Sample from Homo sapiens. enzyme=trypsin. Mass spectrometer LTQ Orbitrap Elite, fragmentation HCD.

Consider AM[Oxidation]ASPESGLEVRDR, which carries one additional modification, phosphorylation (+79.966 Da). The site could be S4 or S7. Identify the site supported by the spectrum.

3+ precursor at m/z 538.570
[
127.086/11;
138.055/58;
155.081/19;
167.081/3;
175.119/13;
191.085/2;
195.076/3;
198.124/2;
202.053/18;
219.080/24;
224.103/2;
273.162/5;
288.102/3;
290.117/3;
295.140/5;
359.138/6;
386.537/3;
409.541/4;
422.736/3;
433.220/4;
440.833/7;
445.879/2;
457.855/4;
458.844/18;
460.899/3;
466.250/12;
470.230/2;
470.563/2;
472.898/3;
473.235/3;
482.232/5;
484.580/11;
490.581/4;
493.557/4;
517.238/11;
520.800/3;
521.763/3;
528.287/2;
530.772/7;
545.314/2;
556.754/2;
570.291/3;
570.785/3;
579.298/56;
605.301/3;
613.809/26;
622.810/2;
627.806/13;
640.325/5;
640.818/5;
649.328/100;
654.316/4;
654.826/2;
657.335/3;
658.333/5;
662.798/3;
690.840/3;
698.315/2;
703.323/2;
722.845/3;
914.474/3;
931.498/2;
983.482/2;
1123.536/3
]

Looking at y8^2 at 466.250, y9^2 at 530.772 and y10^2 at 579.298, the match is with S4, not with S7. The modification lies on S4, hence AM[Oxidation]AS[Phospho]PESGLEVRDR.

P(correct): 0.99
Matched peaks: 155.08 (b2-CH4SO), 175.12 (y1), 191.09 (a2), 219.08 (b2), 273.16 (y4^2), 290.12 (b3), 359.14 (b4-H3PO4), 422.74 (y7^2), 466.25 (y8^2), 517.24 (p-CH4SO^3), 521.76 (y9-H2O^2), 528.29 (y4-NH3), 530.77 (y9^2), 545.31 (y4), 570.29 (y10-H2O^2), 570.79 (y10-NH3^2), 579.30 (y10^2), 613.81 (y11-H3PO4^2), 649.33 (y12-H3PO4^2), 657.34 (y5-NH3), 662.80 (y11^2), 698.32 (y12^2), 722.85 (y13-H3PO4^2), 914.47 (y8-NH3), 931.50 (y8)